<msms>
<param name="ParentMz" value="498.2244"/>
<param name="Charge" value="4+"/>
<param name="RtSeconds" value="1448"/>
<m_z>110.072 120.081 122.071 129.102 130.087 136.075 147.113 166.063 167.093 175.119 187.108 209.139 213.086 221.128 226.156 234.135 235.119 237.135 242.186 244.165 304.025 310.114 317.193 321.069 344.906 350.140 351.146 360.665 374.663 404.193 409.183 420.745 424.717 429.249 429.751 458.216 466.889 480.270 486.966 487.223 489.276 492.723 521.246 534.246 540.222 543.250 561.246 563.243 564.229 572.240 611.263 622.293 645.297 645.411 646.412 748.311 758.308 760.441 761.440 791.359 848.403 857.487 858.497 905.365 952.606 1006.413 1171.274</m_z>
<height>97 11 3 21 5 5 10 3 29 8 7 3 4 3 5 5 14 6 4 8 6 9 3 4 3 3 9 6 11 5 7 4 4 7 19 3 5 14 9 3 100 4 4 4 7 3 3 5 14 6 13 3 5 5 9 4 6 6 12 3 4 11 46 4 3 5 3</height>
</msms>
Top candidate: H(cam)DVMAHVHTFGHC(cam)C(cam)PK 30%; or (cam)-HDVMAHVHTFGHC(cam)C(cam)PK 30%; or HD(cam)VMAHVHTFGHC(cam)C(cam)PK 15%; or something else 25%
The site of the modification is ambiguous.
Neutral mass: 1988.868 Da
Peak identities (top candidate):
mz,ion
147.113,y1
244.165,y2
404.193,y3
564.229,y4
351.146,y5++
758.308,y6
905.365,y7
1006.413,y8
572.240,y9++
791.359,y13++
310.114,b2
409.183,b3
540.222,b4
611.263,b5
748.311,b6
374.663,b6++
492.723,b8++
543.250,b9++
645.297,b11++
129.102,y1-H2O
130.087,y1-NH3
226.156,y2-H2O
563.243,y9-H2O++
534.246,b9-H2O++
167.093,a1
209.139,internal-HV-CO
237.135,internal-HV
321.069,internal-C(cam)C(cam)
110.072,immonium H
120.081,immonium F

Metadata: The sample comes from Homo sapiens. enzyme=trypsin. Fragmentation: HCD; instrument: Q Exactive.